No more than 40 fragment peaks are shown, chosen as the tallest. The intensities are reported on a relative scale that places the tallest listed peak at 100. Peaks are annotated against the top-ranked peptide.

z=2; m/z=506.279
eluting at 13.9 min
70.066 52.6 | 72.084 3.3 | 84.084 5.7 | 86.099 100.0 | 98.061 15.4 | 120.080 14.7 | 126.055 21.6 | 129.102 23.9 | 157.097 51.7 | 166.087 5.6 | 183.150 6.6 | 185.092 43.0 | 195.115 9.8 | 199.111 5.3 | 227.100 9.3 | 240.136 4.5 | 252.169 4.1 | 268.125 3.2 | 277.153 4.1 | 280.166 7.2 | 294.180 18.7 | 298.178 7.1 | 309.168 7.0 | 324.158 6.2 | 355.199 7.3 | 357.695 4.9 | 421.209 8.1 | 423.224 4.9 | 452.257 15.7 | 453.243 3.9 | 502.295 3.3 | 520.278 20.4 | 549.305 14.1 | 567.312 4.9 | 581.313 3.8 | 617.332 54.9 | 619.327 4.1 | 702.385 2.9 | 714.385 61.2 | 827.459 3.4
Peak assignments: 166.09 -> y1 +F | 294.18 -> y2 +K | 423.22 -> y3 +E | 520.28 -> y4 +P | 617.33 -> y5 +P | 309.17 -> y5 2+ | 714.39 -> y6 +P | 357.70 -> y6 2+ | 827.46 -> y7 +I | 185.09 -> b2 +SP | 298.18 -> b3 +I | 277.15 -> y2-NH3 | 280.17 -> b3-H2O | 157.10 -> a2 | 195.12 -> internal PP | 199.11 -> internal PE-CO | 227.10 -> internal PE | 324.16 -> internal PPE | 355.20 -> internal PEK | 421.21 -> internal PPPE | 452.26 -> internal PPEK | 549.31 -> internal PPPEK | 70.07 -> imm. P | 84.08 -> imm. K-NH3 | 86.10 -> imm. L/I | 120.08 -> imm. F
Suggested sequence: SPIPPPEKF - confident, 99%
Modified residues: none
Formula: C49H74N10O13
Calculated mass: 1010.5437 Da
Share of listed intensity explained: 84%
Backbone bonds with an ion: 7 of 8
From protein: Uncharacterized protein LOC102654206 (102654206, A0A7M7GRQ1)
Location: 275-283
Organism: Apis mellifera
Neutral mass: 1010.543 Da
Residues whose order the peaks leave open: S1-P2

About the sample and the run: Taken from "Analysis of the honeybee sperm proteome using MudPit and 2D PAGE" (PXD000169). Species: Apis mellifera. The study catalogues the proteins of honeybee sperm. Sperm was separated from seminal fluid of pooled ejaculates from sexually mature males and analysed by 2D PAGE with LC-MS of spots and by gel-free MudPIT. The sample: material: sperm; time: adult male, 2-3 weeks after emergence; method: MudPIT, strong cation exchange then C18, Agilent QTOF. Digestion of the proteins employed trypsin.